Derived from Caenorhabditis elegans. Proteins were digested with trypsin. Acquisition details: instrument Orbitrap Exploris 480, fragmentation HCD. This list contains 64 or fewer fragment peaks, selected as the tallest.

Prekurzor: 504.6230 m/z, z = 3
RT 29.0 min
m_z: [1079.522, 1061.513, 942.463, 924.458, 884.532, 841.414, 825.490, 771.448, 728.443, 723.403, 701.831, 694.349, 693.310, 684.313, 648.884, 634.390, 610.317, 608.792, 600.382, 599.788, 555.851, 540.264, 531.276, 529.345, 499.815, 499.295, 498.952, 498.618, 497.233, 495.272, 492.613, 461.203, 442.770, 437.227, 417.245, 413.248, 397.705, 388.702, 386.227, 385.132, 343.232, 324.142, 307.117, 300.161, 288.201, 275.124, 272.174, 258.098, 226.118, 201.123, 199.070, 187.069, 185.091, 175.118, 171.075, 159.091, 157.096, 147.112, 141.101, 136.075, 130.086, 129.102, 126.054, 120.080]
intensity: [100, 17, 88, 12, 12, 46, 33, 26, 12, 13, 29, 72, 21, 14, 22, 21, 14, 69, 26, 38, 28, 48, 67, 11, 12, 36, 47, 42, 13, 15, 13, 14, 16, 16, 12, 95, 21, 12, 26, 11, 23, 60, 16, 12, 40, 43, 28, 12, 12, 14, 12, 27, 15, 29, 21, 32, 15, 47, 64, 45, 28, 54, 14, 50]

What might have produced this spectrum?
1) QSGELLLHYKPVK, probability 99%

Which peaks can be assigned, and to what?
129.102: y1-H2O | 130.086: y1-NH3 | 136.075: Imm-Y | 147.112: y1 | 199.070: b2-NH3 | 343.232: y3 | 385.132: b4-NH3 | 386.227: y6++ | 442.770: y7++ | 497.233: b5-H2O | 498.618: prec-H2O+++ | 498.952: prec-H2O+++ iso1 | 555.851: y9++ | 610.317: b6-H2O | 634.390: y5 | 648.884: y11++ | 723.403: b7-H2O | 771.448: y6 | 884.532: y7

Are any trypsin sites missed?
Zero missed sites.

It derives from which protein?
WD repeat-containing protein 48 homolog (wdr-48, Q20059), residues 671 to 683.